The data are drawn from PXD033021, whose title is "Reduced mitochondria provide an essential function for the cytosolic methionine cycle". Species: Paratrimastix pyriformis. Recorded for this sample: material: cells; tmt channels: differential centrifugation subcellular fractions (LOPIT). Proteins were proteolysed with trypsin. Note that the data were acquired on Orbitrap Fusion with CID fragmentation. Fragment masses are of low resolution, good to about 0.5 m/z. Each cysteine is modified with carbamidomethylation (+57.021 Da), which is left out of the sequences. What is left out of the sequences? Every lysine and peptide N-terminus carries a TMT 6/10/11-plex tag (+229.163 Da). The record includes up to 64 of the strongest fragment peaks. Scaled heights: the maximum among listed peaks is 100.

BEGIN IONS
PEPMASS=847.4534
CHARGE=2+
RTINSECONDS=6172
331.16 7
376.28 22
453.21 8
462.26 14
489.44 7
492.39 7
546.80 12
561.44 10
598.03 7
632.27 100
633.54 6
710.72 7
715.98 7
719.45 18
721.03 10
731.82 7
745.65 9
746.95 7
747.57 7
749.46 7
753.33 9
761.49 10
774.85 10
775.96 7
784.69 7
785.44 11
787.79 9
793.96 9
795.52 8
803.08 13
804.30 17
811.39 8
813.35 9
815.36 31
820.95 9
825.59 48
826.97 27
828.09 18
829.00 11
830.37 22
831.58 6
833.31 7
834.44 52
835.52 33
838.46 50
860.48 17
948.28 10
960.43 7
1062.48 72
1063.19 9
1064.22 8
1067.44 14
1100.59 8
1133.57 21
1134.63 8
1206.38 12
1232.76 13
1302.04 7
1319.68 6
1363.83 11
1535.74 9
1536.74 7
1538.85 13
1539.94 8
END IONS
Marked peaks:
- 632.27: y6
- 747.57: y7
- 860.48: y8
- 1133.57: y11
- 1232.76: y12
- 1363.83: y13
- 331.16: b1
- 462.26: b2
- 561.44: b3
- 719.45: b5
- 834.44: b6
- 1062.48: b8
- 1206.38: b10
- 1319.68: b11
- 838.46: precursor-H2O^2+
- 835.52: b6 iso1
- 1134.63: y11 iso1
Top candidate: TMVGTDIDSGLISR - 99%
Elemental formula: C68[13C]4H125N18[15N]O25S
Mass error: +0.2 ppm
Backbone bonds with an ion: 9 of 13
From protein: RNA methyltransferase (PAPYR_3608, A0ABQ8US94)
Protein positions: 101-114
Protein's organism: Paratrimastix pyriformis
Neutral mass: 1692.892 Da